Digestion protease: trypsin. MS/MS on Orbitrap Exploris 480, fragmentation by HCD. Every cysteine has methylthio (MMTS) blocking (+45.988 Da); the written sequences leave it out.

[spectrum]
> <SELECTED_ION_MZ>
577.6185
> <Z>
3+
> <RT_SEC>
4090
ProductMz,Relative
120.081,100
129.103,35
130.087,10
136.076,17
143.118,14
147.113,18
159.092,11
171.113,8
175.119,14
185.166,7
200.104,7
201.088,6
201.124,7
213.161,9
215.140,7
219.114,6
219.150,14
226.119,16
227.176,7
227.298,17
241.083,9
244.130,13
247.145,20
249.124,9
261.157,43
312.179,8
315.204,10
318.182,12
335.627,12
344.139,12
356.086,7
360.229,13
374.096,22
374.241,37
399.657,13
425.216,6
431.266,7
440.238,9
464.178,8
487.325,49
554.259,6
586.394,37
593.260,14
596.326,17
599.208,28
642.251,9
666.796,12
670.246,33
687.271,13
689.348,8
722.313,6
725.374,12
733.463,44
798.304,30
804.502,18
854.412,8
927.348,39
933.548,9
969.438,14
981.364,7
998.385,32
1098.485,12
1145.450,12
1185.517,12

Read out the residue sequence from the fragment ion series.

At charge 3+, a precursor m/z of 577.6185 gives a neutral mass of 1729.834 Da.

y series, read from the C-terminus, beginning at water plus a proton (19.018):
y1 147.113: +128.095 = K
y2 261.157: +114.044 = N
y3 374.241: +113.084 = L/I
y4 487.325: +113.084 = L/I
y5 586.394: +99.069 = V
y6 733.463: +147.069 = F
y7 804.502: +71.039 = A
y8 933.548: +129.046 = E
What is left from the last y ion to MH+: 797.29 = a gap, left open

b series, reading in from the N-terminus, initial value a proton (1.007):
b? 374.096: +373.089 = a gap, left open
b? 599.208: +225.112 = a gap consistent with P + Q
b? 670.246: +71.038 = A
b? 798.304: +128.058 = Q
b? 927.348: +129.044 = E
b? 998.385: +71.037 = A
b? 1145.450: +147.065 = F

Combined: <gap 373.089><gap 225.112>AQEAFVLLNK. These steps give only the mass of each gap. I and L are not distinguished.

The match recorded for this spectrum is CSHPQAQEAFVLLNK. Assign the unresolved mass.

C(+45.99)SH accounts for the 373.089 gap (calc. 373.088).
PQ accounts for the 225.112 gap (calc. 225.111).
Calculated mass 1729.828 Da; observed 1729.834 Da.

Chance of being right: 99%
Explained peaks:
imm(F) 120.081
y1-H2O 129.103
y1-NH3 130.087
y1 147.113
int VL-CO 185.166
int QA 200.104
int EA 201.088
int VL 213.161
int AF 219.114
int FV-CO 219.150
int PQ 226.119
int LL 227.176
y2-NH3 244.130
int FV 247.145
y2 261.157
int AFV 318.182
b6++ 335.627
b3-H2O 356.086
int FVL 360.229
b3 374.096
y3 374.241
b7++ 399.657
int PQAQ 425.216
int AFVL 431.266
b8++ 464.178
y4 487.325
int PQAQE 554.259
y5 586.394
b5 599.208
a6 642.251
b6 670.246
y6 733.463
b7 798.304
y7 804.502
b8 927.348
y8 933.548
b9-NH3 981.364
b9 998.385
b10 1145.450